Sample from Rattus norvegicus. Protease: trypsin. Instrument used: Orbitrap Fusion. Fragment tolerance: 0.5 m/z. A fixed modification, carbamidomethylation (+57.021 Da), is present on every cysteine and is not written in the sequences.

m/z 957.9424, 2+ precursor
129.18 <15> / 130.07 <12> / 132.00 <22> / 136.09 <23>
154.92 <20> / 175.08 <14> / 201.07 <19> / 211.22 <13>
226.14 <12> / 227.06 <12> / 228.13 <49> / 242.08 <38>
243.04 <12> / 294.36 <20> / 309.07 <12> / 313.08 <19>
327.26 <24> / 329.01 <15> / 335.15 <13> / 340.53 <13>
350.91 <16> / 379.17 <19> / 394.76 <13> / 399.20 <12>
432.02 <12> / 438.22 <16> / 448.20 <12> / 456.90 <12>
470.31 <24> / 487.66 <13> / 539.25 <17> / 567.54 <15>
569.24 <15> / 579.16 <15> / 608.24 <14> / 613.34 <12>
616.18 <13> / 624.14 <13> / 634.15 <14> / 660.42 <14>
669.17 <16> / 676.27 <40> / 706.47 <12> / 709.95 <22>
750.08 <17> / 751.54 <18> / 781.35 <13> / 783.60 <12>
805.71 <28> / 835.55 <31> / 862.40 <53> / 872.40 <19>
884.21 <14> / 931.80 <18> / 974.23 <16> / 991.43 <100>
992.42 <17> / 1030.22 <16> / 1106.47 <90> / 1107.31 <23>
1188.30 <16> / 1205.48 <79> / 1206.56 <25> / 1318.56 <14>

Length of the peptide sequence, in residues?
The peptide is 17 residues long.

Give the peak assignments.
y1 = 175.08; y3 = 379.17; y4 = 539.25; y5 = 676.27; y7 = 862.40; y8 = 991.43; y9 = 1106.47; y10 = 1205.48; y11 = 1318.56; b2 = 228.13; y15-18^2+ = 835.55; a6 = 569.24; y8 iso1 = 992.42; y9 iso1 = 1107.31; y10 iso1 = 1206.56

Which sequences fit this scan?
LNQPGSIVDEGEHCFGR
Conf.: very strong, 99%

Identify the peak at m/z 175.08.
mz=175.08; ion=y1; description=the last residue (R), charge 1+

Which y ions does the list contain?
y1, y3, y4, y5, y7, y8, y9, y10 and y11.

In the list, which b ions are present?
b2.

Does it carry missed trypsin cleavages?
None.